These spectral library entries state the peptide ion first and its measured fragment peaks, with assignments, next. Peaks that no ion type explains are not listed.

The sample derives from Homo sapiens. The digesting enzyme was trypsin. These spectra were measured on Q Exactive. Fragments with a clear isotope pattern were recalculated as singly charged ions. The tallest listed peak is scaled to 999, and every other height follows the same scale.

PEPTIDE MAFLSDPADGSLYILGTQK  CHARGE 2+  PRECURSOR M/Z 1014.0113
175.090 55 a2
203.084 187 b2
219.112 28 int AF
233.164 81 int FL-CO
261.159 73 int FL
284.123 26 int DPA
298.139 19 int LSD-H2O
316.149 10 int LSD
332.196 21 int AFL
348.192 23 int FLS
350.152 435 b3
376.217 21 y3
415.228 30 y4-H2O
433.239 132 y4
541.257 11 int PADGSL
546.324 161 y5
647.286 25 b6-H2O
659.407 88 y6
665.293 41 b6
822.470 100 y7
935.555 42 y8
1022.584 30 y9
1079.605 160 y10
1194.630 84 y11
1344.699 38 y13-H2O
1362.722 999 y13
1477.745 184 y14
1564.778 350 y15
1677.862 54 y16
Probability correct: 0.99

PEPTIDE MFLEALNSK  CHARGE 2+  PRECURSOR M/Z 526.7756
251.121 999 a2
261.159 129 int FL
279.114 140 b2
348.186 147 y3
532.307 237 y5
643.337 144 y6-H2O
661.351 207 y6
774.436 783 y7
Probability correct: 0.99

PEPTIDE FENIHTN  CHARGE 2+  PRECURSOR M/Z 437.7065
239.113 161 int HT
249.123 999 a2
251.149 142 int IH
277.118 240 b2
353.156 580 y3-H2O
365.192 214 int NIH
371.165 680 y3
466.239 370 y4-H2O
484.255 104 y4
494.237 130 int ENIH
580.281 177 y5-H2O
598.293 435 y5
709.315 286 y6-H2O
727.331 175 y6
Probability correct: 0.95

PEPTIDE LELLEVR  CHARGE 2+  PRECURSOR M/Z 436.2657
175.119 83 y1
199.180 41 int LL-CO
215.139 370 a2
227.174 61 int LL
243.134 302 b2
274.188 283 y2
356.220 53 b3
403.231 180 y3
516.312 280 y4
629.397 999 y5
758.446 313 y6
Probability correct: 0.99